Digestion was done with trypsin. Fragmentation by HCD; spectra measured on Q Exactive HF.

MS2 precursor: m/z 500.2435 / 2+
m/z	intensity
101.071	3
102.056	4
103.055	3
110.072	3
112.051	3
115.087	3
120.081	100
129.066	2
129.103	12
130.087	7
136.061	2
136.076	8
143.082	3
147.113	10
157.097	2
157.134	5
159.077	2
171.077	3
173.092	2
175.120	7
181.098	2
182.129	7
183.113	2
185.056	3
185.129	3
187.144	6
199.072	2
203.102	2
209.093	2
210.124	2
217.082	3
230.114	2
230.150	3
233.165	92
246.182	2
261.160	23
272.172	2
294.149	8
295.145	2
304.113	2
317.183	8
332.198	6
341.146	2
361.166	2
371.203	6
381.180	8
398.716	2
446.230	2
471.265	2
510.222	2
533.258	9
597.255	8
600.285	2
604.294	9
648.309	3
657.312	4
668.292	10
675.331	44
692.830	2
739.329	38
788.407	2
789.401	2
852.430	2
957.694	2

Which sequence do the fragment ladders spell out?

The precursor at m/z 500.2435, charge 2+, has a neutral mass of 998.472 Da.

In the y series, reading runs from the C-terminus and begins at water plus a proton (19.018):
y1 147.113: +128.095 = K
y2 294.149: +147.036 = M(+15.99)
y3 381.180: +87.031 = S
y4 510.222: +129.042 = E
y5 597.255: +87.033 = S
y6 668.292: +71.037 = A
y7 739.329: +71.037 = A
From the last y ion to the intact peptide (MH+): 260.15 = possibly F + L/I

The b series goes from the N-terminus, and its starting value is a proton (1.007):
b2 261.160: +260.153 = possibly F + L/I
b3 332.198: +71.038 = A

Combined: (260.153 Da)AASESM[+15.9949]K. These steps give only the mass of each gap.

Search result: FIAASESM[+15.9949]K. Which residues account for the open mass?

260.153: FI, 260.152 by calculation
Calculated mass 998.474 Da; observed 998.472 Da.

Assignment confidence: firm, 99%
Matched peaks:
102.056	imm. E
115.087	internal AA-CO
120.081	imm. F
129.103	y1-H2O+
130.087	y1-NH3+
143.082	internal AA
147.113	y1+
157.134	internal IA-CO
159.077	internal AS
185.129	internal IA
199.072	internal SE-H2O
217.082	internal SE
230.114	internal AAS
230.150	y2-CH4SO+
233.165	a2+
261.160	b2+
294.149	y2+
304.113	internal SES
317.183	y3-CH4SO+
332.198	b3+
361.166	y7-H2O++
381.180	y3+
510.222	y4+
533.258	y5-CH4SO+
597.255	y5+
604.294	y6-CH4SO+
668.292	y6+
675.331	y7-CH4SO+
739.329	y7+